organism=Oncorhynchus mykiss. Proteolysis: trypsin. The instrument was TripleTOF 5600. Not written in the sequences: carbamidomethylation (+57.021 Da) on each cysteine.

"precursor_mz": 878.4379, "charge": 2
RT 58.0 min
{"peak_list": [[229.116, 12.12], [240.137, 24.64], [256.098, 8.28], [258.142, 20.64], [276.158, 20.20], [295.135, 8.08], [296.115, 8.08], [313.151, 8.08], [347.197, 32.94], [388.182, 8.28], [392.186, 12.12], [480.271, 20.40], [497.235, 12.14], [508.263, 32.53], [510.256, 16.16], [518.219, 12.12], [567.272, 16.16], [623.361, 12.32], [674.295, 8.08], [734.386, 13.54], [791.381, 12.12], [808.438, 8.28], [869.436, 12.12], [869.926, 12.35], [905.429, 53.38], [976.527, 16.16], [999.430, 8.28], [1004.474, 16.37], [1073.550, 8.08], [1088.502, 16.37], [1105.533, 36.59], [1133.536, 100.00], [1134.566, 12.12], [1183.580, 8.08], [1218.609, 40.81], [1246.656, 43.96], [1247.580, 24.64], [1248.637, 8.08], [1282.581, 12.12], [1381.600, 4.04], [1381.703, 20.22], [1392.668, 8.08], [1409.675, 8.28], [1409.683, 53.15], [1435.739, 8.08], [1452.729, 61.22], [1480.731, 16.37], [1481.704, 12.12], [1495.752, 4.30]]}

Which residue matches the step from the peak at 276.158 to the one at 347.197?
The gap is 71.039, which matches alanine (A), residue mass 71.037.

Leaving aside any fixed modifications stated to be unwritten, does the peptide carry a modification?
Nope.

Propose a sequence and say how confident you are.
RFGFPEGNVELYAEK [confident, 99%]

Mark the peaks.
1133.536 b10, 1452.729 y13, 905.429 b8, 1409.683 b12, 347.197 y3, 508.263 b4, 258.142 y2-H2O, 480.271 a4, 276.158 y2, 1480.731 b13, 510.256 y4, 567.272 b10^2, 734.386 y6-H2O, 869.926 prec-NH3^2, 497.235 internal-PEGNV, 229.116 internal-VE, 791.381 b7, 869.436 prec-H2O^2, 1392.668 b12-NH3

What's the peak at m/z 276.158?
Peak m/z 276.158 -> y2: the last 2 residues (EK), charge 1+.

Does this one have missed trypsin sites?
1 in total, after R1.

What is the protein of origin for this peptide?
DNA-(apurinic or apyrimidinic site) lyase (GSONMT00001722001, A0A060XXX6), residues 76 to 90; number of other genes with the same peptide: 5.